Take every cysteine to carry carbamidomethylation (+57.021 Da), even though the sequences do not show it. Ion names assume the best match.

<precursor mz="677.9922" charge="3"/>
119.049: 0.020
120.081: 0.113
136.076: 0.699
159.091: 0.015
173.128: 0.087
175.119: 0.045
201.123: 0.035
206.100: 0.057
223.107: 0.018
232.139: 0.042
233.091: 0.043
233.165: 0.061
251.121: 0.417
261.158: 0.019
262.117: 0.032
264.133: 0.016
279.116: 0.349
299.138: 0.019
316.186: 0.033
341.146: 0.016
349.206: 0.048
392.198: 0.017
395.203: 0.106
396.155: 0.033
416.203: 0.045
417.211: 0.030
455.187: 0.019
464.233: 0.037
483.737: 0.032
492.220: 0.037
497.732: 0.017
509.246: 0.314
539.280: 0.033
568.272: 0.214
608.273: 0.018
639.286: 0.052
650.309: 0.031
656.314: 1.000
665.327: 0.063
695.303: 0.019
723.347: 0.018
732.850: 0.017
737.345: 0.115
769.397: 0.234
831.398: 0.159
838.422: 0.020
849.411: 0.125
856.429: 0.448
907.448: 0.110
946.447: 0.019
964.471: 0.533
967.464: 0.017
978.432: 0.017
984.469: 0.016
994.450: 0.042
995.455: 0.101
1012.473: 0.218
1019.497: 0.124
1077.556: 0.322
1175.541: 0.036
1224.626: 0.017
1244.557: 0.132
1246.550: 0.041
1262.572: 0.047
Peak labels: y1 175.119, y2 232.139, y3 395.203, y4 509.246, y5 656.314, y6 769.397, y7 856.429, y8 1019.497, b5 568.272, b6 665.327, b8 849.411, b9 1012.473, b10 1175.541, b11 1262.572, y4-NH3 492.220, y5-NH3 639.286, y7-H2O 838.422, y12-H2O++ 723.347, b8-H2O 831.398, b9-NH3 995.455, b11-H2O 1244.557, int. SI-CO 173.128, int. SI 201.123, int. IF-CO 233.165, int. IF 261.158, int. FN 262.117, int. PNE 341.146, int. PNEN 455.187, int. PPSYY 608.273, int. PPSYYS 695.303, immonium F 120.081, immonium Y 136.076
Sequences that fit:
* LPNENPPSYYSIFNYGR with an M+1 precursor (confidence 0.90)
Explained intensity: 64% | Cleavages seen: 11 of 16 | Taxon: Homo sapiens | Precursor neutral mass: 2030.955 Da (M+1 peak) | Stretches of unproven order: L1-N5, P7-S8

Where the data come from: The sample originates from Homo sapiens. These are HCD spectra.